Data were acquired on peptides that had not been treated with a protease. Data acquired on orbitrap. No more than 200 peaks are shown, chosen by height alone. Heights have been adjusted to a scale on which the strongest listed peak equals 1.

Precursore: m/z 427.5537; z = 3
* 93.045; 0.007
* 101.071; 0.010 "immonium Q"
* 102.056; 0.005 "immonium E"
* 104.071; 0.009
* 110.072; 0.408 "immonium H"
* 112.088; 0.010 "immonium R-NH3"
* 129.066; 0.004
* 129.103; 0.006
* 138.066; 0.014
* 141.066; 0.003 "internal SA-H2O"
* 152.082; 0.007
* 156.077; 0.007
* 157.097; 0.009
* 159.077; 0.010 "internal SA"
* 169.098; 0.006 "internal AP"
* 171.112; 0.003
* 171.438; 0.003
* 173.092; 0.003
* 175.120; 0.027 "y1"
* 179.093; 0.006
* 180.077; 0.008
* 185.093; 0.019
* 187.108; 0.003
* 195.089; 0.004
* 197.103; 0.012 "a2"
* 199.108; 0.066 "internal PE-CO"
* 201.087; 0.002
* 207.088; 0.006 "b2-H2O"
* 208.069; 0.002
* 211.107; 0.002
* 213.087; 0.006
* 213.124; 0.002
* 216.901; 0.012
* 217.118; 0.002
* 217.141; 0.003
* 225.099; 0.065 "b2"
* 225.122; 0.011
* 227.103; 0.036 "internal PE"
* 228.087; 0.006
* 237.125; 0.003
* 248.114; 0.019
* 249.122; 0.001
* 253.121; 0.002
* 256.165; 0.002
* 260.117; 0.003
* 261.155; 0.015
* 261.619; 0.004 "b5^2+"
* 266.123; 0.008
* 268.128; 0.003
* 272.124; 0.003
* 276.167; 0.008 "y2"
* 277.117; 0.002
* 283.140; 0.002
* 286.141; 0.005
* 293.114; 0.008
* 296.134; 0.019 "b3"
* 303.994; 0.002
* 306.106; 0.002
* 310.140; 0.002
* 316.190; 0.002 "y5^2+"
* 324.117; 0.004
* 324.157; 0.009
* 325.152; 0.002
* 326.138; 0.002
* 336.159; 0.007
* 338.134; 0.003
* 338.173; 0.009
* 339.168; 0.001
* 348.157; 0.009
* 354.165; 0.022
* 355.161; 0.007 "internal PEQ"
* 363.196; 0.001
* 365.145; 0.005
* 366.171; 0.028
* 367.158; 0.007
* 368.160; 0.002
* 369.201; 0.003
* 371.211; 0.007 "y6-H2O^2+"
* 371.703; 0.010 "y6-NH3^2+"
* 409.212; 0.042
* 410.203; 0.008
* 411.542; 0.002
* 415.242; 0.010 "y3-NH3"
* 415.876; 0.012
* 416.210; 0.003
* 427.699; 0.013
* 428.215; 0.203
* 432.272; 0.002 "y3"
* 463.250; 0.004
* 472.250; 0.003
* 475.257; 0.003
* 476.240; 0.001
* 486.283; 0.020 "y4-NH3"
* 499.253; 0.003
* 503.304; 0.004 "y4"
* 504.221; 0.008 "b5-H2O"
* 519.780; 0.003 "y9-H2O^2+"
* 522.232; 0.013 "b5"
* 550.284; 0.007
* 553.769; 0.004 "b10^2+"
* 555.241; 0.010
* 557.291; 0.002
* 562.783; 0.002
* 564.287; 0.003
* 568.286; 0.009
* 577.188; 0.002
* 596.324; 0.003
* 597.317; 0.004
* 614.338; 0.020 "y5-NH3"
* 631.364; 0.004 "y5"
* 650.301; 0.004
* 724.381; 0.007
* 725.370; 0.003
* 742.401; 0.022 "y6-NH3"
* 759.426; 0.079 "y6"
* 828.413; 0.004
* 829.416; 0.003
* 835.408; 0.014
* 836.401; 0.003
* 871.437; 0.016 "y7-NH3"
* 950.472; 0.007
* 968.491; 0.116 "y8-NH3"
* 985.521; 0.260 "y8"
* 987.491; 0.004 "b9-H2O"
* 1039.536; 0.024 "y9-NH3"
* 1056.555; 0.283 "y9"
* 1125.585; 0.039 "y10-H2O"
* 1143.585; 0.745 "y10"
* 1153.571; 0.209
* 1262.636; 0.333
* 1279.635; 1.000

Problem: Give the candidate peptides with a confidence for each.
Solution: HSAPEQQARTR
Certainty: firm

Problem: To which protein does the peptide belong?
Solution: Surfeit locus protein 6 (SURF6, O75683), residues 21 to 31.

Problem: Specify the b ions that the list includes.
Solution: b2, b3, b5 and b10.

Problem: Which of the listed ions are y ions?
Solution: y1, y2, y3, y4, y5, y6, y8, y9 and y10.